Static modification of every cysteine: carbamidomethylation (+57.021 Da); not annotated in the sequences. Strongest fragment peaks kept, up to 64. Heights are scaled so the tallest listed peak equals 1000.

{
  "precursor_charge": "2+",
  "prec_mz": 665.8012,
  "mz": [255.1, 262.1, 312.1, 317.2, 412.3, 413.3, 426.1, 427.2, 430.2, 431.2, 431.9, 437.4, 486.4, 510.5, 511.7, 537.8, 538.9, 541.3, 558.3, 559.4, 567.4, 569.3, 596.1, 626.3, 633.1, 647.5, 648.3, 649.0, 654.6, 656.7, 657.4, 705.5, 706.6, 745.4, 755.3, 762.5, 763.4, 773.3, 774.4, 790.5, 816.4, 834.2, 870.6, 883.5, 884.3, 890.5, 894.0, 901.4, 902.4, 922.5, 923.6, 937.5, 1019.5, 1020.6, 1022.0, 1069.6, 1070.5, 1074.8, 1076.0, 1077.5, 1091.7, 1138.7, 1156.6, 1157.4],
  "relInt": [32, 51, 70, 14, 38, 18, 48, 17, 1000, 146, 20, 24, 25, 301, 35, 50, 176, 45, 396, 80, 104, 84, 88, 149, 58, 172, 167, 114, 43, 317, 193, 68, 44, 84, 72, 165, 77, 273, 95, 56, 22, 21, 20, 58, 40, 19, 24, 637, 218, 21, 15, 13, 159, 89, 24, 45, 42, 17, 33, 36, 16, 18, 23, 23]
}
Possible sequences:
- [Delta:H(2)C(2)]-GGGGGPCGFQPASR (highly likely)
Monoisotopic mass: 1329.5884 Da | Error: -0.4 ppm | Matched intensity: 77% | Cleavages seen: 11 of 13 | Protein's organism: Homo sapiens | Neutral mass: 1329.588 Da | Residues the ladder does not order: G1-G2, P11-A12
Peak annotations: 255.1: b4 | 262.1: y2 | 312.1: b5 | 412.3: y4-H2O | 430.2: y4 | 431.2: y4 iso1 | 510.5: y9²⁺ | 538.9: y10²⁺ | 558.3: y5 | 559.4: y5 iso1 | 567.4: y11²⁺ | 569.3: b7 | 596.1: y12²⁺ | 626.3: b8 | 656.7: prec-H2O²⁺ | 705.5: y6 | 745.4: y7-NH3 | 755.3: b9-H2O | 762.5: y7 | 763.4: y7 iso1 | 773.3: b9 | 774.4: b9 iso1 | 883.5: b10-H2O | 901.4: b10 | 902.4: b10 iso1 | 922.5: y8 | 923.6: y8 iso1 | 1019.5: y9 | 1020.6: y9 iso1 | 1069.6: b12 | 1156.6: b13

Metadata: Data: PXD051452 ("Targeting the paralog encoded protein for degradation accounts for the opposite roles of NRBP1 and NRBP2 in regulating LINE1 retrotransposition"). In terms of species, the sample is from Homo sapiens. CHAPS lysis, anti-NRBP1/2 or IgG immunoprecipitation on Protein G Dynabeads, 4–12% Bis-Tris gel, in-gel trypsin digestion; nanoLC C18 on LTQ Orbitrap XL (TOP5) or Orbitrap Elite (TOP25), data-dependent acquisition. Recorded for this sample: strain: MCF-7; material: cells; extract: immunoprecipitate, in-gel trypsin digest. The protease here was trypsin. Fragment m/z values are accurate only to about 0.5.